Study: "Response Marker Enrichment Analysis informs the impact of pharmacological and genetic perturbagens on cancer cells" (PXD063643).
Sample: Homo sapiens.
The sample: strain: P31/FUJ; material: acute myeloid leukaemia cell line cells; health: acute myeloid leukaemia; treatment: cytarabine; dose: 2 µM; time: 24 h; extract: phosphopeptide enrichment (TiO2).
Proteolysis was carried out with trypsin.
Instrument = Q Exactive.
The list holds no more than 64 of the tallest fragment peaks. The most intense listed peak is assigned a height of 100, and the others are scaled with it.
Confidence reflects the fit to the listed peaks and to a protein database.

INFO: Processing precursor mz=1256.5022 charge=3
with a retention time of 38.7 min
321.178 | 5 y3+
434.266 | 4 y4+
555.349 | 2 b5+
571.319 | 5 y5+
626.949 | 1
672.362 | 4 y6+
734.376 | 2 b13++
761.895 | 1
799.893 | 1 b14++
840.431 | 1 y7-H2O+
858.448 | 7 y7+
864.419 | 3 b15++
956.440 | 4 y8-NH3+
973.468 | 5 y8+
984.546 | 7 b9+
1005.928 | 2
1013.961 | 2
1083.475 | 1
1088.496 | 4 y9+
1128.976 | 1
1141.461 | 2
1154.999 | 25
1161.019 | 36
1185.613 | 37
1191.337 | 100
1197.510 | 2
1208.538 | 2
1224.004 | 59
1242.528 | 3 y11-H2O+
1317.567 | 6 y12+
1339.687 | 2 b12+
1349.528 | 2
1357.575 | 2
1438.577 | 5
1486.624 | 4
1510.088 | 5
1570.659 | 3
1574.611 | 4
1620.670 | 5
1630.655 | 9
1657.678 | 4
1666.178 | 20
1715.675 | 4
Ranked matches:
- KIALESEGRPEEQMES(ph)DNC(cam)S(ph)GGDDDWTHLSSK 90%
Mods: phosphorylation on S16, carbamidomethylation on C19 and phosphorylation on S20 | Molecular formula: C146H229N43O66P2S2 | Monoisotopic mass: 3766.4801 Da | Precursor mass error: +1.2 ppm | Intensity explained: 16% | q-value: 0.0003 | Protein: Sequestosome-1 (SQSTM1, Q13501) | Taxon: Homo sapiens | Observed mass: 3766.485 Da | Order not shown by the fragments: K1-E5, S6-R9, P10-E12, S16-S20, G21-D23, S30-K32